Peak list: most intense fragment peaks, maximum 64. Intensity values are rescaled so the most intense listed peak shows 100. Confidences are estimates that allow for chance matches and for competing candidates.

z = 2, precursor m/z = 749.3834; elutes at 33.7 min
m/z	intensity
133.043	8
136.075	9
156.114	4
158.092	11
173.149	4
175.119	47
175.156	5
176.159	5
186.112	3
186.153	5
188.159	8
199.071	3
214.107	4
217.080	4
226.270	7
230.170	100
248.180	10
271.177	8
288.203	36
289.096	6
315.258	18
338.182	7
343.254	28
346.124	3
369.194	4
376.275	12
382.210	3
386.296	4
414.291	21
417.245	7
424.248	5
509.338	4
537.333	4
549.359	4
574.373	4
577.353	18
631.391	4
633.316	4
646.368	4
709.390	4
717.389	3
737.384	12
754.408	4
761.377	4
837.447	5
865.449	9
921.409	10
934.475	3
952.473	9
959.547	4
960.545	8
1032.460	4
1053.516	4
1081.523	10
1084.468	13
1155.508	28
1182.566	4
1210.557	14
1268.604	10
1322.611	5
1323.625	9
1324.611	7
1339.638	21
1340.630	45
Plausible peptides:
1. [+229.1629]-LAYC[+57.0215]QSEELR [0.99]
Modifications: a TMT 6/10/11-plex tag on the N-terminus and carbamidomethylation on C4 | Monoisotopic mass: 1496.7496 Da | Matched intensity: 67% | Cleavages seen: 9 of 9 | Protein: DNA primase large subunit (PRIM2, P49643) | Position in protein: 108-117 | Protein's organism: Homo sapiens | Residues the ladder does not order: none
Assignments:
133.043	8	Imm-C(cam)
136.075	9	Imm-Y
156.114	4	n/a
158.092	11	y1-NH3
173.149	4	n/a
175.119	47	y1
175.156	5	n/a
176.159	5	n/a
186.112	3	n/a
186.153	5	n/a
188.159	8	n/a
199.071	3	int. SE-H2O
214.107	4	n/a
217.080	4	int. SE
226.270	7	n/a
230.170	100	tag ion
248.180	10	n/a
271.177	8	y2-NH3
288.203	36	y2
289.096	6	int. C[+57.0215]Q
315.258	18	a1
338.182	7	n/a
343.254	28	b1
346.124	3	int. SEE
369.194	4	n/a
376.275	12	n/a
382.210	3	n/a
386.296	4	a2
414.291	21	b2
417.245	7	y3
424.248	5	n/a
509.338	4	n/a
537.333	4	n/a
549.359	4	a3
574.373	4	n/a
577.353	18	b3
631.391	4	n/a
633.316	4	y5
646.368	4	n/a
709.390	4	a4
717.389	3	n/a
737.384	12	b4
754.408	4	n/a
761.377	4	y6
837.447	5	a5
865.449	9	b5
921.409	10	y7
934.475	3	n/a
952.473	9	b6
959.547	4	n/a
960.545	8	n/a
1032.460	4	n/a
1053.516	4	a7
1081.523	10	b7
1084.468	13	y8
1155.508	28	y9
1182.566	4	a8
1210.557	14	b8
1268.604	10	n/a
1322.611	5	n/a
1323.625	9	n/a
1324.611	7	n/a
1339.638	21	n/a
1340.630	45	n/a

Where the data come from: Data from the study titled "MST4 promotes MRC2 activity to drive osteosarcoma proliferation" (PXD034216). The sample was taken from Homo sapiens. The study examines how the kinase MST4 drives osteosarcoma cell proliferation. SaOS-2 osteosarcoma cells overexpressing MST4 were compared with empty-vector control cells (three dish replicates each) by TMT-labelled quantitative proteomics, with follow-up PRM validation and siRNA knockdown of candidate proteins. The sample: strain: SaOS-2; material: osteosarcoma cells; tmt mix: MST4 overexpression and empty vector control, three replicates each. Protein digestion was performed with trypsin. Precursors were fragmented using HCD; instrument: Orbitrap Fusion.